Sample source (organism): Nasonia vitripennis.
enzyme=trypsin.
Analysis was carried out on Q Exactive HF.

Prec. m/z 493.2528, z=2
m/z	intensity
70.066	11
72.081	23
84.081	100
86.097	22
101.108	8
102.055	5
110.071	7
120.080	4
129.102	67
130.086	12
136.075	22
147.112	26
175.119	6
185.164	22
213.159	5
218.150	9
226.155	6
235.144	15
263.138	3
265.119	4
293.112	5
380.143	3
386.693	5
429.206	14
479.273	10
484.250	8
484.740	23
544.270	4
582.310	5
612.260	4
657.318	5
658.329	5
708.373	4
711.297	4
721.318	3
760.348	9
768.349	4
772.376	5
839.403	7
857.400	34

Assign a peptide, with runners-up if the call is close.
{"KPSEYYAK": 0.99}

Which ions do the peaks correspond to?
- imm(P), 70.066
- imm(K-NH3), 84.081
- a1, 101.108
- imm(E), 102.055
- y1-H2O, 129.102
- y1-NH3, 130.086
- imm(Y), 136.075
- y1, 147.112
- y2, 218.150
- b2, 226.155
- internal-SEY, 380.143
- y7²⁺, 429.206
- precursor-H2O²⁺, 484.250
- precursor-NH3²⁺, 484.740
- y4, 544.270
- internal-PSEYYA, 711.297
- y6, 760.348
- b6, 768.349
- b7, 839.403
- y7, 857.400

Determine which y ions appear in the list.
y1, y2, y4, y6 and y7.

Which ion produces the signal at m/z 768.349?
Identity of m/z 768.349: b6 - the first 6 residues (KPSEYY), charge 1+.

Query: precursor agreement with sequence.
Theory gives m/z 493.2531; the error is then -0.6 ppm.

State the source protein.
RanBD1 domain-containing protein (100121592, A0A7M7G6J7), residues 151 to 158.